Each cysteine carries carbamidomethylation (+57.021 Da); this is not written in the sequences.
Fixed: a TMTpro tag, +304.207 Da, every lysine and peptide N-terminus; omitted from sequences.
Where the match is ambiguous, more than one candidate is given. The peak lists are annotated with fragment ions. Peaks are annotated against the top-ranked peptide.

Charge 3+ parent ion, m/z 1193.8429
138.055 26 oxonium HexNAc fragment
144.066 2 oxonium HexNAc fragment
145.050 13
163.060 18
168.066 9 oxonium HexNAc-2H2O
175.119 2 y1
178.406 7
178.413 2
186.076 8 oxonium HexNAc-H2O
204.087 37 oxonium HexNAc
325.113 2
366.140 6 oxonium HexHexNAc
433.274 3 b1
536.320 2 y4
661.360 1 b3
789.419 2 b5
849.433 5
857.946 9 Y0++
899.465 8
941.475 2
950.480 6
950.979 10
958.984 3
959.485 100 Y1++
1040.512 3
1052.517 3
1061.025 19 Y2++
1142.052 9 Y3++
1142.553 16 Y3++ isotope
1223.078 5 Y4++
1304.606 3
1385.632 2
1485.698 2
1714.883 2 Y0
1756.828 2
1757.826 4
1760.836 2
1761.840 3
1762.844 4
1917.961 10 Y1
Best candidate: QNNGAFN(+1864.63)ETLFR
Chance of being right: 0.90
Modified residues: an N-glycan of composition HexNAc2Hex9 on N7
Error: -0.9 ppm
Matched intensity: 72%
Backbone bonds with an ion: 5 of 11
Precursor neutral mass: 3578.507 Da
Order not shown by the fragments: G4-A5, F6-E8, T9-F11

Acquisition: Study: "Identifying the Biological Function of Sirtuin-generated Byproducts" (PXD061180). This one is from Homo sapiens. Sample details: strain: HCT116; material: cell lysate; extract: soluble fraction after 48-58 °C heat gradient; multiplexed treatments: water control, O-acetyl-ADP-ribose, ADP-ribose, nicotinamide, NAD, AMP (1 mM each). Protease for the digest: trypsin. Fragmentation was carried out by HCD, with Orbitrap Fusion Lumos as the instrument.